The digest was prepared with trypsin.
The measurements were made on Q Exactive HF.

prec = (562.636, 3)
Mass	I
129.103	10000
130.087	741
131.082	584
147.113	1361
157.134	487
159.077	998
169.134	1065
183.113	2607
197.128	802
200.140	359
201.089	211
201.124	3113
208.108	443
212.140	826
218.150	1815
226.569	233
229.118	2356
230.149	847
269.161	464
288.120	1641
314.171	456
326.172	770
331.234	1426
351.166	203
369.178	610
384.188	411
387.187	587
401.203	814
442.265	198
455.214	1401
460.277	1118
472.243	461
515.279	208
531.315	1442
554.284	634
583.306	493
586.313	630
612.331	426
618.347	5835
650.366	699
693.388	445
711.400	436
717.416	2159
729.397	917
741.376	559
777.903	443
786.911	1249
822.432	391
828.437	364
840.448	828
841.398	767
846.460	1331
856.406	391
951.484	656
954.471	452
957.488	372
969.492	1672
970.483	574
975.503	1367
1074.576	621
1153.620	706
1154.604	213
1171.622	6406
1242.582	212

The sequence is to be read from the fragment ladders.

The precursor is at m/z 562.636, its charge is 3+, and its neutral mass is 1684.886 Da.

y series, read from the C-terminus, starting from water plus a proton (19.018):
y1 147.113: +128.095 = K
y2 218.150: +71.037 = A
y3 331.234: +113.084 = L/I
y4 460.277: +129.043 = E
y5 531.315: +71.038 = A
y6 618.347: +87.032 = S
y7 717.416: +99.069 = V
y8 846.460: +129.044 = E
y9 975.503: +129.043 = E
y10 1074.576: +99.073 = V
y11 1171.622: +97.046 = P
Spacing between the final y ion and MH+: 514.27 = an unresolved gap

Reading from the N-terminal end, the b series starts at a proton (1.007):
b2 229.118: +228.111 = tentatively D + L/I, or E + V, or M + P, order unknown
b4 387.187: +158.069 = tentatively A + S, or G + T, order unknown
b5 515.279: +128.092 = K
b6 612.331: +97.052 = P
b7 711.400: +99.069 = V
b8 840.448: +129.048 = E
b9 969.492: +129.044 = E

Result: <gap 228.111><gap 158.069>KPVEEVSAELAK, incomplete where a mass is shown. L stands for leucine or isoleucine, which have the same mass.

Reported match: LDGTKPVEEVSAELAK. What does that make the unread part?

The gap of 228.111 is LD, calculated 228.111.
The gap of 158.069 is GT, calculated 158.069.
Whole peptide: calculated 1684.888 Da, measured 1684.886.

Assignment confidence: 0.99
Assignments:
  129.10 y1-18
  130.09 y1-17
  131.08 GT-28 internal
  147.11 y1
  159.08 GT internal
  169.13 PV-28 internal
  197.13 PV internal
  200.14 y2-18
  201.09 AE internal
  201.12 a2
  212.14 TK-18 internal
  218.15 y2
  229.12 b2
  230.15 TK internal
  288.12 SAE internal
  314.17 AEL internal
  326.17 PVE internal
  331.23 y3
  369.18 b4-18
  387.19 b4
  401.20 SAEL internal
  442.27 y4-18
  455.21 PVEE internal
  460.28 y4
  515.28 b5
  531.32 y5
  554.28 PVEEV internal
  586.31 y11^2+
  612.33 b6
  618.35 y6
  650.37 y12^2+
  693.39 b7-18
  711.40 b7
  717.42 y7
  729.40 y14^2+
  777.90 y15-18^2+
  786.91 y15^2+
  822.43 b8-18
  840.45 b8
  846.46 y8
  951.48 b9-18
  957.49 y9-18
  969.49 b9
  975.50 y9
  1074.58 y10
  1153.62 y11-18
  1154.60 y11-17
  1171.62 y11